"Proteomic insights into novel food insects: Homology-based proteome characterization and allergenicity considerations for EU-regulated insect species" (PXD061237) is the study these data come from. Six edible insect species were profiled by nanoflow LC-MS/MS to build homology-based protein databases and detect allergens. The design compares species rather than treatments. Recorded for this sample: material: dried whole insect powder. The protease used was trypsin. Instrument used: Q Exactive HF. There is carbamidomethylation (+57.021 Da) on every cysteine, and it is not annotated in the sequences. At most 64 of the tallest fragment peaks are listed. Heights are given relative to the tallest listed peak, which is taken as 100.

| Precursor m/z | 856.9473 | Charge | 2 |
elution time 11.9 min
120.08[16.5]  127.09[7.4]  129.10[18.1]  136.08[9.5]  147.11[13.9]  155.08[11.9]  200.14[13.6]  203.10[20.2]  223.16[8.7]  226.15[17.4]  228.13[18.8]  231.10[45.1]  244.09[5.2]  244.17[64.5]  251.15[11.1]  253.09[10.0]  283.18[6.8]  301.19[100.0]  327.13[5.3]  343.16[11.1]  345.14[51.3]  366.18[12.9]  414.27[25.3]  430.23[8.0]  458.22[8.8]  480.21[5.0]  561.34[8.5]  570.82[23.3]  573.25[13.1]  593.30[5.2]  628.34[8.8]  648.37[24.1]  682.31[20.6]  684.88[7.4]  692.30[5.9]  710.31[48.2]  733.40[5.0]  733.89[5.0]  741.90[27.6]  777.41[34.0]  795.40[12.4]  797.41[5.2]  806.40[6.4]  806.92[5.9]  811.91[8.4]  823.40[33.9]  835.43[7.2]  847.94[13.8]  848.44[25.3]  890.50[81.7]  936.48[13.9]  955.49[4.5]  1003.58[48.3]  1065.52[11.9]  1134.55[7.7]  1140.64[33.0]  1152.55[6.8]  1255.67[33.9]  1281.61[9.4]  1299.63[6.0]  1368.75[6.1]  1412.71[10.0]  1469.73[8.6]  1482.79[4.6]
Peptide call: TENLDHIIESFLGPK
Match confidence: 99%
Runners-up: none
Modifications: none
Mass error: +1.1 ppm
Matched intensity: 95%
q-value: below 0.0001
Source protein: Apolipophorins (Q9U943)
Neutral mass: 1711.880 Da
Residues whose order the peaks leave open: T1-E2
Marked peaks:
120.08[16.5] [F immonium]  127.09[7.4] [int(GP-28)]  129.10[18.1] [y1-18]  136.08[9.5] [?]  147.11[13.9] [y1]  155.08[11.9] [int(GP)]  200.14[13.6] [int(NL-28)]  203.10[20.2] [a2]  223.16[8.7] [int(HI-28)]  226.15[17.4] [y2-18]  228.13[18.8] [int(NL)]  231.10[45.1] [b2]  244.09[5.2] [int(EN)]  244.17[64.5] [y2]  251.15[11.1] [int(HI)]  253.09[10.0] [int(DH)]  283.18[6.8] [y3-18]  301.19[100.0] [y3]  327.13[5.3] [b3-18]  343.16[11.1] [int(NLD)]  345.14[51.3] [b3]  366.18[12.9] [int(LDH)]  414.27[25.3] [y4]  430.23[8.0] [a4]  458.22[8.8] [b4]  480.21[5.0] [?]  561.34[8.5] [y5]  570.82[23.3] [y10^2+]  573.25[13.1] [b5]  593.30[5.2] [?]  628.34[8.8] [y11^2+]  648.37[24.1] [y6]  682.31[20.6] [a6]  684.88[7.4] [y12^2+]  692.30[5.9] [b6-18]  710.31[48.2] [b6]  733.40[5.0] [?]  733.89[5.0] [?]  741.90[27.6] [y13^2+]  777.41[34.0] [y7]  795.40[12.4] [a7]  797.41[5.2] [y14-18^2+]  806.40[6.4] [?]  806.92[5.9] [?]  811.91[8.4] [?]  823.40[33.9] [b7]  835.43[7.2] [?]  847.94[13.8] [precursor-18^2+]  848.44[25.3] [precursor-17^2+]  890.50[81.7] [y8]  936.48[13.9] [b8]  955.49[4.5] [?]  1003.58[48.3] [y9]  1065.52[11.9] [b9]  1134.55[7.7] [b10-18]  1140.64[33.0] [y10]  1152.55[6.8] [b10]  1255.67[33.9] [y11]  1281.61[9.4] [b11-18]  1299.63[6.0] [b11]  1368.75[6.1] [y12]  1412.71[10.0] [b12]  1469.73[8.6] [b13]  1482.79[4.6] [y13]